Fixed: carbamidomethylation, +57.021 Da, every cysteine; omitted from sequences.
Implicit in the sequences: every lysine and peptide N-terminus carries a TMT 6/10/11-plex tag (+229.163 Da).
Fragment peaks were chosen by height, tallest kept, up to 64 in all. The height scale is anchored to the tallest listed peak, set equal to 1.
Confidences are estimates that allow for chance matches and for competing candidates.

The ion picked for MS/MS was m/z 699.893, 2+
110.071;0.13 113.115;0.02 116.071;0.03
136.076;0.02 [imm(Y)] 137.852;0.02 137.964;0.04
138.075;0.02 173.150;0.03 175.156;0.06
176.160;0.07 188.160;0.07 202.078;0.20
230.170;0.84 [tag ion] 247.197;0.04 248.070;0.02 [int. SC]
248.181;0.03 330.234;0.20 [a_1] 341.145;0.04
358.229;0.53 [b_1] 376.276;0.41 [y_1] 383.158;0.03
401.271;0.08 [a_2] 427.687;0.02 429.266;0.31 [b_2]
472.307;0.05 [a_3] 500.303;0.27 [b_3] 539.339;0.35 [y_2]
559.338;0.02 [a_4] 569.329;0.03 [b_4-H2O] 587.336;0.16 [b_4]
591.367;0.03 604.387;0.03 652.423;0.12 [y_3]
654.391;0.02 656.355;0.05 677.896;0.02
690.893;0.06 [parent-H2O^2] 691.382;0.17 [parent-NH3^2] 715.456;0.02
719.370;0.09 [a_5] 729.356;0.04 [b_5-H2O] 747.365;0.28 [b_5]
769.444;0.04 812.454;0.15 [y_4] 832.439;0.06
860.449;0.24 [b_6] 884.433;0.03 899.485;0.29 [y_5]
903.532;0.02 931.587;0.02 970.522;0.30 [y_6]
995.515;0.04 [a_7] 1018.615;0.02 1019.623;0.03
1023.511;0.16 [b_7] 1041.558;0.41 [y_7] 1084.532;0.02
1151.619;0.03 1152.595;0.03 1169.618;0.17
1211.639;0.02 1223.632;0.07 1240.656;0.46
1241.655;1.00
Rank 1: QAASCIYK, 99%
Modifications: only the fixed ones
Share of listed intensity explained: 65%
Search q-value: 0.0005
Neutral mass: 1397.771 Da
Residues whose order the peaks leave open: none

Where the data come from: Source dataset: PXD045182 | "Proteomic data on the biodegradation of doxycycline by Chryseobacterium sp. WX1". Organism: Chryseobacterium sp. P567. Recorded for this sample: strain: WX1; material: cells; time: 24 h; medium: doxycycline degradation medium. The proteins had been digested by trypsin. Spectra from Orbitrap Exploris 480, fragmentation method HCD.